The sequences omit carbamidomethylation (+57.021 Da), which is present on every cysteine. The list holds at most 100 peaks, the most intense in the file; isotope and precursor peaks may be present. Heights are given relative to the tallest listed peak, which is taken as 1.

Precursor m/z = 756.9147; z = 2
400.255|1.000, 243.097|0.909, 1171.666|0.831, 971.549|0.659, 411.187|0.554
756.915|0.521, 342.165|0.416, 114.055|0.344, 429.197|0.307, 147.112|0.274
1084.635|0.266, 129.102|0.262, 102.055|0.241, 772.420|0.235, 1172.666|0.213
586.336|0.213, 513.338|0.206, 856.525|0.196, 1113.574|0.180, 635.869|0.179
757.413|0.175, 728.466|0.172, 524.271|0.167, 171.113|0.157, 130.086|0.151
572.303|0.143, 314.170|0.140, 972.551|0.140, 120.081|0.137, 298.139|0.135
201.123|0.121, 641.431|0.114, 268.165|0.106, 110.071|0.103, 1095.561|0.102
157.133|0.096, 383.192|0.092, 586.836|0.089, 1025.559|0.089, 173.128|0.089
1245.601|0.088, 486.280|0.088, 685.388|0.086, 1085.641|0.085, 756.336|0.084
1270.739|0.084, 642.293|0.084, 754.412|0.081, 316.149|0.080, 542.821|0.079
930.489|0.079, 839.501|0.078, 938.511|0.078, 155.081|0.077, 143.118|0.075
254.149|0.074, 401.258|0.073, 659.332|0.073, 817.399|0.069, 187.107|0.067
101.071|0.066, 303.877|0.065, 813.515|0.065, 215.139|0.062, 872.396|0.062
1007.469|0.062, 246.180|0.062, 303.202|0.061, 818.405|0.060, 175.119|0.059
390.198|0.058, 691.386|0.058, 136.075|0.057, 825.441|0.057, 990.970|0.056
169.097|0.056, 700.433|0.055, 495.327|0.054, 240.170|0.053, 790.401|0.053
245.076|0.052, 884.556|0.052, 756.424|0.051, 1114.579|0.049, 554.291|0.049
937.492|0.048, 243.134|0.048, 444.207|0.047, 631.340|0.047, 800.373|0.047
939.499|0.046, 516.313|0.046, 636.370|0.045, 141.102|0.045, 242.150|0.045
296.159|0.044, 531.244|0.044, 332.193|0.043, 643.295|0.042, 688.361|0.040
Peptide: [+42.0106]-AEVSIDQSKLPGVK
Match probability: 99%
Mods: acetylation on the N-terminus
Calculated monoisotopic mass: 1511.8195 Da
Precursor error: -3.1 ppm
Matched intensity: 76%
Bond coverage: 13 of 13
From protein: Coiled-coil domain-containing protein 50 (CCDC50, Q8IVM0)
Residues: 2-15
Peak annotations: [(101.07, "immonium Q"), (102.06, "immonium E"), (114.06, "b1"), (129.10, "y1-H2O"), (130.09, "y1-NH3"), (147.11, "y1"), (155.08, "int(PG)"), (169.10, "int(VS-H2O)"), (173.13, "int(SI-CO)"), (187.11, "int(VS)"), (201.12, "int(SI)"), (243.10, "b2"), (246.18, "y2"), (254.15, "int(PGV)"), (268.17, "int(LPG)"), (298.14, "int(EVS-H2O)"), (303.20, "y3"), (314.17, "a3"), (316.15, "int(EVS)"), (342.17, "b3"), (400.26, "y4"), (401.26, "y4 iso1"), (411.19, "b4-H2O"), (429.20, "b4"), (444.21, "int(SIDQ)"), (486.28, "y9++"), (513.34, "y5"), (524.27, "b5-H2O"), (542.82, "y10++"), (586.34, "y11++"), (586.84, "y11++ iso1"), (635.87, "y12++"), (636.37, "y12++ iso1"), (641.43, "y6"), (691.39, "y13-H2O++"), (728.47, "y7"), (756.92, "p++"), (757.41, "p++ iso1"), (839.50, "y8-NH3"), (856.53, "y8"), (872.40, "b8"), (971.55, "y9"), (972.55, "y9 iso1"), (1084.64, "y10"), (1085.64, "y10 iso1"), (1095.56, "b10-H2O"), (1113.57, "b10"), (1114.58, "b10 iso1"), (1171.67, "y11"), (1172.67, "y11 iso1"), (1270.74, "y12")]

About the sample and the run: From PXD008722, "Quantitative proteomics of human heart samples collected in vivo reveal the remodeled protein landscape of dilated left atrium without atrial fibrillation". Sample from Homo sapiens. Conditions of this sample: material: right atrium biopsy; clinical group: mitral valve regurgitation; fraction: 11. Cleavage enzyme: trypsin. Setup: Q Exactive, HCD.